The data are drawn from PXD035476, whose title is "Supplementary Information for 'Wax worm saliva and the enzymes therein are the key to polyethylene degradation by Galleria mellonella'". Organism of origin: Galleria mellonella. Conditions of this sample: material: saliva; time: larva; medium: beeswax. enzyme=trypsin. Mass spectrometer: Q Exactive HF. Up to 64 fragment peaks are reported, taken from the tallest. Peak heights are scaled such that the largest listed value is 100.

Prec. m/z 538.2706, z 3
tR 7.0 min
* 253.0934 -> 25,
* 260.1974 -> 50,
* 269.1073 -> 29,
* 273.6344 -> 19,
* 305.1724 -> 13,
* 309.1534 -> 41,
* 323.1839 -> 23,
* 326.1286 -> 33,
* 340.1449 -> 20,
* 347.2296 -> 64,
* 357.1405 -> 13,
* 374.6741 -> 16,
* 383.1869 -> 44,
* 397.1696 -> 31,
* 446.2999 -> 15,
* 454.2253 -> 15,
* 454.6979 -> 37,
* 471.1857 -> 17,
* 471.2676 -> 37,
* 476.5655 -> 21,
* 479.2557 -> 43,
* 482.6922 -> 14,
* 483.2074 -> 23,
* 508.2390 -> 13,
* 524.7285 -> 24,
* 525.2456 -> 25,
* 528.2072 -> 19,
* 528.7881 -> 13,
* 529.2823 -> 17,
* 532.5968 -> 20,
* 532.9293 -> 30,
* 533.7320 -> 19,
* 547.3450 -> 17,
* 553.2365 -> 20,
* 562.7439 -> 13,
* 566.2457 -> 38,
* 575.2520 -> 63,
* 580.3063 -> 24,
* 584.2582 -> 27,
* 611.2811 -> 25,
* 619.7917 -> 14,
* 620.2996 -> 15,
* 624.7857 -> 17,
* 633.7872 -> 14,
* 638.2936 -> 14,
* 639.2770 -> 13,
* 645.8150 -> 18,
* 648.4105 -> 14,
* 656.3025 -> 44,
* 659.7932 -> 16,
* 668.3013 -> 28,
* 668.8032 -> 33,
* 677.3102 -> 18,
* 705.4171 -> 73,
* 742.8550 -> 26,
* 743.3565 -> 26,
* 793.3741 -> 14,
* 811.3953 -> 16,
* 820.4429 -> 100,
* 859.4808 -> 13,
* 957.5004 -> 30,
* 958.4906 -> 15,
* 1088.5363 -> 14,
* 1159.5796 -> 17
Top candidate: KGHMAMHDGTTVSLK [almost certain]
Mods: none
Matched intensity: 68%
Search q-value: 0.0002
Taxon: Galleria mellonella
Fragment ions:
820.4429 → y8
705.4171 → y7
347.2296 → y3
575.2520 → b11-18^2
260.1974 → y2
656.3025 → b6
479.2557 → y9^2
454.6979 → b8^2
668.8032 → b13-18^2 M+1
326.1286 → internal-GHM
957.5004 → y9
532.9293 → prec-17^3 M+1
269.1073 → internal-HM
668.3013 → b13-18^2
584.2582 → b11^2
743.3565 → y14^2 M+1
742.8550 → y14^2
253.0934 → internal-HD
524.7285 → b10-18^2
483.2074 → b9^2
323.1839 → b3
476.5655 → y13^3
340.1449 → internal-HMA
532.5968 → prec-17^3
533.7320 → b10^2
677.3102 → b13^2
645.8150 → y12^2
624.7857 → b12-18^2
1159.5796 → y11
471.1857 → internal-HMAM
547.3450 → y5
446.2999 → y4
454.2253 → b4
633.7872 → b12^2
638.2936 → b6-18
1088.5363 → y10
639.2770 → b6-17
508.2390 → b5-17
305.1724 → b3-18